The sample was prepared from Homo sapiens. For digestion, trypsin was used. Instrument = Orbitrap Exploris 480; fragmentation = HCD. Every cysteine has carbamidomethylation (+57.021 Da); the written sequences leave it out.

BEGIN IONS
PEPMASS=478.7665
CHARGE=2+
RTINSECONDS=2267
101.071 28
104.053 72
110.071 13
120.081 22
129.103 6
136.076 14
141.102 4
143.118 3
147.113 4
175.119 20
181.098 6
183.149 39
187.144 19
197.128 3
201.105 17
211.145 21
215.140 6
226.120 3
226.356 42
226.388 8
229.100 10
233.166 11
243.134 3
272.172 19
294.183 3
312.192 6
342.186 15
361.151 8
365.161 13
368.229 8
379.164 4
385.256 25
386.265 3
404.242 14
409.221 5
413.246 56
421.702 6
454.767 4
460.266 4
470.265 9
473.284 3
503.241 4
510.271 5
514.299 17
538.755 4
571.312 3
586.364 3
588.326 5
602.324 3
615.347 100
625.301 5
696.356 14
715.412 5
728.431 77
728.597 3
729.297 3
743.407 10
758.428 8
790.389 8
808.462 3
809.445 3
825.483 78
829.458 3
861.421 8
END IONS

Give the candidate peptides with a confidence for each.
MPLTEPLR
Estimated confidence: 99%

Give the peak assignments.
  104.053 immonium M
  175.119 y1
  183.149 internal-PL-28
  187.144 internal-LT-28
  197.128 internal-LT-18
  201.105 a2
  211.145 internal-PL
  215.140 internal-LT
  229.100 b2
  294.183 internal-PLT-18
  312.192 internal-PLT
  342.186 b3
  368.229 y3-17
  385.256 y3
  404.242 y7-18^2
  413.246 y7^2
  514.299 y4
  615.347 y5
  728.431 y6
  808.462 y7-17
  825.483 y7

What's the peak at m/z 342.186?
Assignment for m/z 342.186: b3, i.e. the first 3 residues (MPL), charge 1+.